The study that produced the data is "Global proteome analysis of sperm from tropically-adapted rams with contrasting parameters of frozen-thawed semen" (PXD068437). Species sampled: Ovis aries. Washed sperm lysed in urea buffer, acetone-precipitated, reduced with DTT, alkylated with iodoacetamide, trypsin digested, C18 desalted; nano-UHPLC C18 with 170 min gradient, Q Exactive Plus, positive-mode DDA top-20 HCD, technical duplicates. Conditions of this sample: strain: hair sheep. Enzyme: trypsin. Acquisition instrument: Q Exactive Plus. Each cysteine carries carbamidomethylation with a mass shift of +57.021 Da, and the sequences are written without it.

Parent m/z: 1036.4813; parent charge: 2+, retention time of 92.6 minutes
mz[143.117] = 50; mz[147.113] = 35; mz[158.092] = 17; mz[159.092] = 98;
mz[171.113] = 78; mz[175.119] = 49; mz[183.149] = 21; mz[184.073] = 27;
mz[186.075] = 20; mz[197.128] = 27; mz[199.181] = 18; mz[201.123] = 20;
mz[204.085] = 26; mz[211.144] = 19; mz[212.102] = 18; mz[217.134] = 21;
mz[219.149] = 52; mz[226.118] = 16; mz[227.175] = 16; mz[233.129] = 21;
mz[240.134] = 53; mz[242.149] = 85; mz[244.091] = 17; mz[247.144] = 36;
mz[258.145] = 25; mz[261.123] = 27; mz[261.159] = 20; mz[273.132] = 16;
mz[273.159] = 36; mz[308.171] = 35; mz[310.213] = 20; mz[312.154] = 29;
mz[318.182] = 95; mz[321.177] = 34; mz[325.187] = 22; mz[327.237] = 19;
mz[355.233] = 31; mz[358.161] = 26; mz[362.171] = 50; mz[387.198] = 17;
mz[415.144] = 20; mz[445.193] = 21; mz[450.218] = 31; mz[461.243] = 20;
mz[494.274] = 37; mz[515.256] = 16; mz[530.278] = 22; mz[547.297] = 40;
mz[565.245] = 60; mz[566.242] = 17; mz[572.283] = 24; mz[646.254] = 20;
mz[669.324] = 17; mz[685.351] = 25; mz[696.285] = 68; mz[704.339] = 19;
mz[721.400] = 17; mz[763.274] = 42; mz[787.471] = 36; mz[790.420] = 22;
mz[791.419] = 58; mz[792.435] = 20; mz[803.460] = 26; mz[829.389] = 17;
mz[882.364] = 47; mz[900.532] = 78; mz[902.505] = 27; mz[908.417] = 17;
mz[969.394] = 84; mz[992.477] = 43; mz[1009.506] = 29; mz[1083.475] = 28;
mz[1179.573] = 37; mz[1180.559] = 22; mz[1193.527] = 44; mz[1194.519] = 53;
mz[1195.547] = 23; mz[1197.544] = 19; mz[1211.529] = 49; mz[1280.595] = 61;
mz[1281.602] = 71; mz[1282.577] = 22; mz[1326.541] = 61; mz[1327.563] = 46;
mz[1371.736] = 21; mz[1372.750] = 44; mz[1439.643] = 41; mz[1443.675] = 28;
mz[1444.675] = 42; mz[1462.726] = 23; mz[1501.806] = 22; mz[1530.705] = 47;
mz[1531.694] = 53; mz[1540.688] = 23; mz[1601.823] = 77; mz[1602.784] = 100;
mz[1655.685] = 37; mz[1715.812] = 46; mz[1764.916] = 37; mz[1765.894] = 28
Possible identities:
1) AVFVDTLDELSWMDESSK [99%]
Elemental formula: C91H138N20O33S; Calculated monoisotopic mass: 2070.9456 Da; Share of listed intensity explained: 29%; Bonds covered: 14 of 17; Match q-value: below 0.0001; Precursor neutral mass: 2070.948 Da; Stretches of unproven order: A1-V2, E9-L10
Ion assignments: Imm-W (159.09), b3 (318.18), y8 (969.39), b2 (171.11), y6 (696.29), y11 (1326.54), y5 (565.25), a2 (143.12), int FVD (362.17), y10 (1211.53), y7 (882.36), y10-H2O (1193.53), y12 (1439.64), y14 (1655.69), y1 (147.11), y3 (321.18), y4 (450.22), int LDE (358.16), y13 (1540.69), int DTLD (445.19)